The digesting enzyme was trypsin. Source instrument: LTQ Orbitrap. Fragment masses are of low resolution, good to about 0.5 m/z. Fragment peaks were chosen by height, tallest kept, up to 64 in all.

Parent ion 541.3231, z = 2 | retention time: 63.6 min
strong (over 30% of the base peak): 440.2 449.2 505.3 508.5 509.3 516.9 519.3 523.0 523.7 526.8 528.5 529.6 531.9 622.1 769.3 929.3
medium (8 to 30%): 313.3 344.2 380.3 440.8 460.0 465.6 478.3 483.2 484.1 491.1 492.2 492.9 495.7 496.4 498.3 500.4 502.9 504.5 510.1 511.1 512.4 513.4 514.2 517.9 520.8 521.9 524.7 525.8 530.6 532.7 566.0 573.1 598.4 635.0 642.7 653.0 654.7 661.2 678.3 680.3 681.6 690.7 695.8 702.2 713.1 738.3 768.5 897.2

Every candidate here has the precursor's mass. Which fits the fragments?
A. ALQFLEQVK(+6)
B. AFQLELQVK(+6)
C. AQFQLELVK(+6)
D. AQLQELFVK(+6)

Choice A (ALQFLEQVK(+6)).

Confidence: 99%
Ion assignments:
  380.3 y3
  449.2 y7^2
  460.0 b4
  509.3 y4
  531.9 precursor-H2O^2
  573.1 b5
  622.1 y5
  702.2 b6
  769.3 y6
  897.2 y7
  929.3 b8